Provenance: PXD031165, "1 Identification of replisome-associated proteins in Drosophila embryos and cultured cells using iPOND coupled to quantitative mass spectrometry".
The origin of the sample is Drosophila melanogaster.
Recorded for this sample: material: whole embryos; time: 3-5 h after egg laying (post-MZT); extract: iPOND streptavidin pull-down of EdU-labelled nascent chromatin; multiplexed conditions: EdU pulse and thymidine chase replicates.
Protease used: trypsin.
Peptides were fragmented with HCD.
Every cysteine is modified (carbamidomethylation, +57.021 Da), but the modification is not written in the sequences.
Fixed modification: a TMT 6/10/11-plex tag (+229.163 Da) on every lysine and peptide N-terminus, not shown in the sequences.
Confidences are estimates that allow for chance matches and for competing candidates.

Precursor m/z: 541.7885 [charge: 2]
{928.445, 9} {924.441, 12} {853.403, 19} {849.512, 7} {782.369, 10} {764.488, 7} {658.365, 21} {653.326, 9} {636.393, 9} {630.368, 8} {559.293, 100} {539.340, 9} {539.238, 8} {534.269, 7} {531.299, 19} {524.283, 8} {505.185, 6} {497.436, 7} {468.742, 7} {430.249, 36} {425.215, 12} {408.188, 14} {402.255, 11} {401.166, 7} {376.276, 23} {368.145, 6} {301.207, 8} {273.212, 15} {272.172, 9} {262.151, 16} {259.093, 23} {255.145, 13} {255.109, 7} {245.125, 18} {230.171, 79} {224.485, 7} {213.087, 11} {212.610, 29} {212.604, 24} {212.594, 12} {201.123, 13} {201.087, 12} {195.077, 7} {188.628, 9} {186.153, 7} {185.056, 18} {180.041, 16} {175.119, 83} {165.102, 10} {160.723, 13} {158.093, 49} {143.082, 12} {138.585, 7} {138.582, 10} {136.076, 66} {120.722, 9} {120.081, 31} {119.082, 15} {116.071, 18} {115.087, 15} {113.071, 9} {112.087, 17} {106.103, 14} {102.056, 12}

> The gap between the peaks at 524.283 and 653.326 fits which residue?
Observed difference: 129.043. Matching residue: glutamate (E). Residue mass: 129.043.

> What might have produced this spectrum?
AEEVYSR [0.99]

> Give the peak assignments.
102.056: Imm-E, 112.087: Imm-R-NH3, 136.076: Imm-Y, 158.093: y_1-NH3, 175.119: y_1, 230.171: whole tag, 245.125: y_2-NH3, 259.093: internal EE, 262.151: y_2, 273.212: a_1, 301.207: b_1, 402.255: a_2, 408.188: y_3-NH3, 425.215: y_3, 430.249: b_2, 524.283: y_4, 531.299: a_3, 559.293: b_3, 630.368: a_4, 653.326: y_5, 658.365: b_4, 782.369: y_6

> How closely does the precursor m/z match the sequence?
Theoretical m/z = 541.7876, thus error = +1.6 ppm.